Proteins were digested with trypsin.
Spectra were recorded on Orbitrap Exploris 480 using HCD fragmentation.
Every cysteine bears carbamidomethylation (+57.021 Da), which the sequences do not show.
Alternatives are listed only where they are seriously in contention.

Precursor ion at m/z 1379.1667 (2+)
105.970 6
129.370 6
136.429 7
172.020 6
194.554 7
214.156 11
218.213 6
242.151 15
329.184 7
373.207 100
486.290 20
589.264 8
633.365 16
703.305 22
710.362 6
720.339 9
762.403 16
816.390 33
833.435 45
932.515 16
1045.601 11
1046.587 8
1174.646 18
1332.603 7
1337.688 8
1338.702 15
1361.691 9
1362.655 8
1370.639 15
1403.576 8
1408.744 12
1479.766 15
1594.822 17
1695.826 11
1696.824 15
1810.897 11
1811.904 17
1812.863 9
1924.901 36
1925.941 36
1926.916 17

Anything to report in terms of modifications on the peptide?
No reportable modification.

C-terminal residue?
Residue: lysine (K).

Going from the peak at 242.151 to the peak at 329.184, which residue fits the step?
The gap is 87.033, which matches serine (S), residue mass 87.032.

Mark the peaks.
373.207: y_3 +PEK
486.290: y_4 +L
633.365: y_5 +F
762.403: y_6 +E
833.435: y_7 +A
932.515: y_8 +V
1045.601: y_9 +L
1174.646: y_10 +E
1337.688: y_11 +Y
1408.744: y_12 +A
1479.766: y_13 +A
1594.822: y_14 +D
1695.826: y_15 +T
1810.897: y_16 +D
242.151: b_2 +QL
329.184: b_3 +S
720.339: b_6 +YNN
1924.901: b_17
589.264: b_5-NH3
703.305: b_6-NH3
816.390: b_7-NH3
1332.603: b_12-NH3
214.156: a_2
1370.639: precursor-NH3²⁺
1696.824: y_15 13C
1811.904: y_16 13C

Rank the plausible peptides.
1. QLSYNNINDTDAAYELVAEFLPEK, 0.99

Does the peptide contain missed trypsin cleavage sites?
No site was missed.

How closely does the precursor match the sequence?
The theoretical value, m/z 1379.1663, yields a relative error of +0.3 ppm.